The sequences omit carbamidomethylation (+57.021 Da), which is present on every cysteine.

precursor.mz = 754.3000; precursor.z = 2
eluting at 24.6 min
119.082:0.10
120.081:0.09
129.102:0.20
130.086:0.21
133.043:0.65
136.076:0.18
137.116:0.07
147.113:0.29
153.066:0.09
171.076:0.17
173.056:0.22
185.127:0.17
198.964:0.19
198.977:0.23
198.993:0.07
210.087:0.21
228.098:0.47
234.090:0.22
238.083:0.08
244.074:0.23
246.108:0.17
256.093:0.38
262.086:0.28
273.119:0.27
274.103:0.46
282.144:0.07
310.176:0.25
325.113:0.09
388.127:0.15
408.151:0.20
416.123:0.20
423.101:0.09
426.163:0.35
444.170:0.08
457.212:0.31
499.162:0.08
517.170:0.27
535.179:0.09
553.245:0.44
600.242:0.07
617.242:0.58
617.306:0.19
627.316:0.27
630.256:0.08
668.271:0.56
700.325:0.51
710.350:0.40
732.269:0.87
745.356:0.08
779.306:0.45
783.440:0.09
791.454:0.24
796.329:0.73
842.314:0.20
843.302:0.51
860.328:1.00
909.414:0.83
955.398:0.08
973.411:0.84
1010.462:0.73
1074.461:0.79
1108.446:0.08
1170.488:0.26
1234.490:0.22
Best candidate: DGTCTLQDCM(+15.99)YK, probability 99%
Mods: oxidation on M10 | Precursor error: +4.3 ppm | Explained intensity: 71% | Cleavages seen: 10 of 11 | Protein match: RNA polymerase II elongation factor ELL (ELL, P55199) | Species: Homo sapiens | Measured neutral mass: 1506.585 Da | Residues whose order the peaks leave open: D1-G2
What each peak is: y1-H2O (129.102) | y1-NH3 (130.086) | immonium C(cam) (133.043) | immonium Y (136.076) | y1 (147.113) | b2 (173.056) | int(TC-CO) (234.090) | int(TC-H2O) (244.074) | a3 (246.108) | b3-H2O (256.093) | int(TC) (262.086) | b3 (274.103) | y2 (310.176) | b4-H2O (416.123) | int(DCM(+15.99)) (423.101) | y3 (457.212) | b5-H2O (517.170) | b5 (535.179) | y4-CH4SO (553.245) | y4 (617.242) | b6-H2O (630.256) | y10^2 (668.271) | y5 (732.269) | y6-CH4SO (796.329) | y6-H2O (842.314) | y6-NH3 (843.302) | y6 (860.328) | y7-CH4SO (909.414) | y7-H2O (955.398) | y7 (973.411) | y8-CH4SO (1010.462) | y8 (1074.461) | y9-CH4SO (1170.488) | y9 (1234.490)

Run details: This one is from Homo sapiens. Recorded for this sample: strain: HEK293; material: cells; extract: total proteome; method: SILAC labelling; fraction: 11. The digesting enzyme was trypsin. The peptide ions were fragmented by HCD.